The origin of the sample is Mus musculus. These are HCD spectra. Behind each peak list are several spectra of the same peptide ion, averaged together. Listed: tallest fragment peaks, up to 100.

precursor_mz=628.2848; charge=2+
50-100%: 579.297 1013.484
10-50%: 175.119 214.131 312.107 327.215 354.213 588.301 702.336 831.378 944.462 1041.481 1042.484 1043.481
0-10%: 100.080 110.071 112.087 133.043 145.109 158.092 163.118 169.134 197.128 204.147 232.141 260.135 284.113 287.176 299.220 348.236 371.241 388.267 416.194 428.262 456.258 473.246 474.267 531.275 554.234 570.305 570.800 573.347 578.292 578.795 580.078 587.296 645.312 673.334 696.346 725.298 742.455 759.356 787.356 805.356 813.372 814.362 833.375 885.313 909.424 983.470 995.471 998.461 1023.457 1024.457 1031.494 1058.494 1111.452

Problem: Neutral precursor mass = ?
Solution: It comes to 1254.555 Da, via (m/z − 1.00728) × 2.

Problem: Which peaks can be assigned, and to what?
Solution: 175.119 -> y1+ | 371.241 -> y3+ | 531.275 -> y4+ | 588.301 -> y5+ | 645.312 -> y6+ | 702.336 -> y7+ | 831.378 -> y8+ | 416.194 -> y8++ | 944.462 -> y9+ | 312.107 -> b1+ | 554.234 -> b3+ | 725.298 -> b6+ | 158.092 -> y1-NH3+ | 354.213 -> y3-NH3+ | 813.372 -> y8-H2O+ | 814.362 -> y8-NH3+ | 327.215 -> b2-H3PO4+ | 456.258 -> b3-H3PO4+ | 570.305 -> b5-H3PO4+ | 787.356 -> b7-H3PO4+ | 983.470 -> b9-H3PO4+ | 284.113 -> a1+ | 579.297 -> prec-H3PO4++ | 169.134 -> internal PV-CO | 197.128 -> internal PV | 112.087 -> immonium R-NH3 | 133.043 -> immonium C(cam) | 145.109 -> tag ion

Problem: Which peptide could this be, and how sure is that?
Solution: [iTRAQ4plex]-S[Phospho]LEGGGC[Carbamidomethyl]PVR
Confidence in the match: very strong

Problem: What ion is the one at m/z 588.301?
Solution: The signal at m/z 588.301 is annotated y5+: the last 5 residues (GCPVR), charge 1+.

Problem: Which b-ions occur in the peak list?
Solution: b1, b3 and b6.